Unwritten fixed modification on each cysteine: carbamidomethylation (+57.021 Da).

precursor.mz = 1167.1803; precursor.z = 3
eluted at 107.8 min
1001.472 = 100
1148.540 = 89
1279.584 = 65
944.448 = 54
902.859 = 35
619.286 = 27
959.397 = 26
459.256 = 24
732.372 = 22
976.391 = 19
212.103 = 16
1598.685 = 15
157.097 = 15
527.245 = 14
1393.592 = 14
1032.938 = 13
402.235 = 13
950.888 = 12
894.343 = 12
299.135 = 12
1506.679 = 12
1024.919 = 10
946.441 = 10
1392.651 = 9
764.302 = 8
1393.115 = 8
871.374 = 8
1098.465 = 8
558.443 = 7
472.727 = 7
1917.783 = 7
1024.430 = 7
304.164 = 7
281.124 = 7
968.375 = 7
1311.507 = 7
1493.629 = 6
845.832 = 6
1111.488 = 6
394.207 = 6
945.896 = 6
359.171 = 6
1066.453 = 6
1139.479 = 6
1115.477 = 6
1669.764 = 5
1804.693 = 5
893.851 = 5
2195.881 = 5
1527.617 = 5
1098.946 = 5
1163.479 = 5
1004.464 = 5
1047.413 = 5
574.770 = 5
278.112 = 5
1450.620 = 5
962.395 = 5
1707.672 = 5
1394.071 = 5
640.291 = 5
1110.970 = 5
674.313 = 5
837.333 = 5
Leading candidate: (carb)-LFPNSLDQTDMHGDSEYNIMFGPDICGPGTK
ID confidence: good, 90%
Other possibilities: n/a
Mods: carbamylation on the N-terminus; Calculated monoisotopic mass: 3498.5166 Da; Error: +0.7 ppm; Share of listed intensity explained: 62%; From protein: Calreticulin (CALR, P27797); Residues: 112-142; Protein's organism: Homo sapiens; Measured neutral mass: 3498.519 Da
Annotation: 402.235 y4, 459.256 y5, 619.286 y6, 732.372 y7, 944.448 y9, 472.727 y9++, 1001.472 y10, 1148.540 y11, 574.770 y11++, 1279.584 y12, 640.291 y12++, 1392.651 y13, 1506.679 y14, 1669.764 y15, 1163.479 y21++, 1598.685 y29++, 157.097 b1, 304.164 b2, 1110.970 b19++, 212.103 internal PN, 278.112 internal YN, 281.124 internal PNS-H2O, 299.135 internal PNS, 359.171 internal FPN, 527.245 internal PNSLD

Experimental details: The sample material stems from Homo sapiens. Sample conditions: strain: NB4; material: cells; medium: RPMI-1640; method: label-free nanoLC-MS/MS, Q Exactive, Top10 HCD. The peptides come from proteins digested with trypsin. MS2 fragmentation method: HCD.